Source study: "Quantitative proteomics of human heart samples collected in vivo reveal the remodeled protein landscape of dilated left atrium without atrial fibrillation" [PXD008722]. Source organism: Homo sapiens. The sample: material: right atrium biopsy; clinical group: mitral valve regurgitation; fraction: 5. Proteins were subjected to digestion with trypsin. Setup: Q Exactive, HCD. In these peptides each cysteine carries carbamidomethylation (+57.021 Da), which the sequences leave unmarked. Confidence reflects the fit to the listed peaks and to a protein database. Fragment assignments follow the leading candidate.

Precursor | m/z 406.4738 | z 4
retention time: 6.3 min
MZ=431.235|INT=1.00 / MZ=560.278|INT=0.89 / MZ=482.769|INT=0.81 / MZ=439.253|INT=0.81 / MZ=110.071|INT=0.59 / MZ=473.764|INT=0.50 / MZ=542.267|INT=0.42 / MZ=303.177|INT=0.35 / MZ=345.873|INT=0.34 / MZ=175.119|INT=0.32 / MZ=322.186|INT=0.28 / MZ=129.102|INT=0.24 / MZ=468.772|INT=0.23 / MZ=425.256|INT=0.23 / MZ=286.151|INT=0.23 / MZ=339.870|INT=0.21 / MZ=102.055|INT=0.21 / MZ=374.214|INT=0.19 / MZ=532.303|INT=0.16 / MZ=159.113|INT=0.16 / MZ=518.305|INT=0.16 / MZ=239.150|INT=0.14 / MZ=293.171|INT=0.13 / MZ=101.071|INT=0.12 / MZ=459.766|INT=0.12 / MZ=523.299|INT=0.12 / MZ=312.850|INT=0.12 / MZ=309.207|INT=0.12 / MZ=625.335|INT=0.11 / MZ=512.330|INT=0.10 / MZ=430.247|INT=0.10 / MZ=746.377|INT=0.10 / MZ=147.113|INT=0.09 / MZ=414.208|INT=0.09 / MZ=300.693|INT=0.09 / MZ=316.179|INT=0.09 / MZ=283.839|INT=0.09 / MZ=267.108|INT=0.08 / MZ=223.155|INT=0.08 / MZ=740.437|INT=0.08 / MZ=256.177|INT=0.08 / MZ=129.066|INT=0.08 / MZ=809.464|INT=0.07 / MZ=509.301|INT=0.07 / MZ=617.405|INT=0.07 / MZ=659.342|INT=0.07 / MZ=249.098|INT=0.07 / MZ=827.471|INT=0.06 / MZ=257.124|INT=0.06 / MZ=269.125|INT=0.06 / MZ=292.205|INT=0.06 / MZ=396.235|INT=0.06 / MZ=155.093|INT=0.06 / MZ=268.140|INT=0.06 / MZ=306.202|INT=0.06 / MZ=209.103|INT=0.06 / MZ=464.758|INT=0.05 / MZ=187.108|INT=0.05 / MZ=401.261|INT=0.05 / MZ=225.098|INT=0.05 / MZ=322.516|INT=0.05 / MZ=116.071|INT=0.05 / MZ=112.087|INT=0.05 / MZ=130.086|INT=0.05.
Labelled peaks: 175.12 is y1 +R, 303.18 is y2 +Q, 374.21 is y3 +A, 431.24 is y4 +G, 560.28 is y5 +E, 659.34 is y6 +V, 746.38 is y7 +S, 256.18 is b2 +VR, 512.33 is b4 +QK, 306.20 is b5++ +V, 740.44 is b6 +E, 439.25 is b7++ +H, 293.17 is b7+++, 482.77 is b8++ +S, 322.19 is b8+++, 532.30 is b9++ +V, 625.34 is b11++ +EG, 286.15 is y2-NH3, 414.21 is y4-NH3, 542.27 is y5-H2O, 239.15 is b2-NH3, 430.25 is b7-H2O++, 473.76 is b8-H2O++, 523.30 is b9-H2O++, 129.07 is internal-GA, 159.11 is internal-SV-CO, 187.11 is internal-SV, 225.10 is internal-HS, 249.10 is internal-EH-H2O, 257.12 is internal-GAQ, 267.11 is internal-EH, 101.07 is imm Q, 102.06 is imm E, 110.07 is imm H, 112.09 is imm R-NH3
Possible sequences:
- VRQKVEHSVEGAQR | confident
Modifications: none
Molecular formula: C67H115N25O22
Theoretical neutral mass: 1621.8649 Da
Share of listed intensity explained: 74%
Cleavages seen: 11 of 13
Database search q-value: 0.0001
Organism: Homo sapiens